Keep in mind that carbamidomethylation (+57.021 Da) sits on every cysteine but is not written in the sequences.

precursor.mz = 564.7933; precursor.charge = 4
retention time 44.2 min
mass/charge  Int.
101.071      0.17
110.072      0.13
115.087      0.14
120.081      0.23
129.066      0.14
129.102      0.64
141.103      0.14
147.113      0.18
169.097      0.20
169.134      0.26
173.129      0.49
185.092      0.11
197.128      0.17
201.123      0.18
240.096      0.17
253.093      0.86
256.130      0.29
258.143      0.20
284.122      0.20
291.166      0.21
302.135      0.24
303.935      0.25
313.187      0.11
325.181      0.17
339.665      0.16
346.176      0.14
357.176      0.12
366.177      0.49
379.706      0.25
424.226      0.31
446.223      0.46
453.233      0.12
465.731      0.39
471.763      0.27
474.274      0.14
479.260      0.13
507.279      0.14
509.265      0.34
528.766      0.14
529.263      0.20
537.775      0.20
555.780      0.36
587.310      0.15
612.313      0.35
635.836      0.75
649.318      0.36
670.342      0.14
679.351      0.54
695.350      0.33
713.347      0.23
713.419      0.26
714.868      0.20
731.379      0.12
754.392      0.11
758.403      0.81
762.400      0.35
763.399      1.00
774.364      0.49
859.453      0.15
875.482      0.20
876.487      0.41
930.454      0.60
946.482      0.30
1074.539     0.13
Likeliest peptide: EQKPFTPASPVQSTPSKPSDK (99%)
Modifications: none | Chemical formula: C99H158N26O34 | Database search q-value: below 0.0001 | Source protein: Calpastatin (Cast, P51125) | Position in protein: 211-231 | Organism: Mus musculus | Order taken from the database: E1-T6, P15-K17, P18-D20
What each peak is:
m/z 763.399: y15²⁺
m/z 758.403: y7
m/z 635.836: y12²⁺
m/z 129.102: y1-H2O
m/z 679.351: y13²⁺
m/z 446.223: y4
m/z 612.313: b5-H2O
m/z 509.265: y15³⁺
m/z 424.226: y12³⁺
m/z 946.482: y9
m/z 256.130: PAS internal
m/z 169.134: PV-CO internal
m/z 379.706: y7²⁺
m/z 120.081: F immonium
m/z 169.097: PA internal
m/z 714.868: y14²⁺
m/z 537.775: y10²⁺
m/z 529.263: y10-NH3²⁺
m/z 147.113: y1
m/z 197.128: PV internal
m/z 240.096: b2-H2O
m/z 101.071: Q immonium
m/z 587.310: y11²⁺
m/z 859.453: y8
m/z 141.103: PA-CO internal
m/z 670.342: y13-H2O²⁺
m/z 528.766: y10-H2O²⁺
m/z 474.274: KPFT internal
m/z 346.176: PFT internal
m/z 1074.539: y10
m/z 453.233: y13³⁺
m/z 731.379: b6
m/z 357.176: TPAS internal
m/z 185.092: b3-NH3²⁺
m/z 313.187: PSK internal
m/z 754.392: y15-H2O²⁺

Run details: The sample analysed here came from Mus musculus. Sample conditions: genotype: wild type; health: healthy. The digesting enzyme was trypsin. Instrument: Q Exactive HF-X, HCD.